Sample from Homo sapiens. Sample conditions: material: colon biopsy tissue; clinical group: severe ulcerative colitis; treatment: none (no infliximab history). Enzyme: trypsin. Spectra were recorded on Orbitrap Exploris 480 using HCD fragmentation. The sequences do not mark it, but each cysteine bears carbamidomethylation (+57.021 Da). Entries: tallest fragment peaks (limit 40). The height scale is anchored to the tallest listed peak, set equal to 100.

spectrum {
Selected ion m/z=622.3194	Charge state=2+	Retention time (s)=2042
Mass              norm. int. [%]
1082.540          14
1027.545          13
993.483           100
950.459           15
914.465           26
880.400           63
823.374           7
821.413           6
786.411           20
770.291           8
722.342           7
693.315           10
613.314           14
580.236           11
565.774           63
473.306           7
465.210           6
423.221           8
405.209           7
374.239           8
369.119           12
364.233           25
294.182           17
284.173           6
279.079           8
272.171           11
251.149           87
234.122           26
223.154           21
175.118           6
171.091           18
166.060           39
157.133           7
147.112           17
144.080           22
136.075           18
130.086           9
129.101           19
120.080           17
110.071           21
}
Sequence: IHLGGDEVEFK
Reliability: very high, 99%
Modifications: none | Error: -0.2 ppm | Bond coverage: 8 of 10 | Organism: Homo sapiens | Neutral mass: 1242.624 Da | Stretches of unproven order: G5-E7
Annotated peaks: 110.071 -> immonium H, 120.080 -> immonium F, 129.101 -> y1-H2O, 130.086 -> y1-NH3, 147.112 -> y1, 223.154 -> a2, 251.149 -> b2, 294.182 -> y2, 364.233 -> b3, 405.209 -> y3-H2O, 423.221 -> y3, 565.774 -> y10 2+, 613.314 -> parent-H2O 2+, 722.342 -> b7, 821.413 -> b8, 823.374 -> y7, 880.400 -> y8, 950.459 -> b9, 993.483 -> y9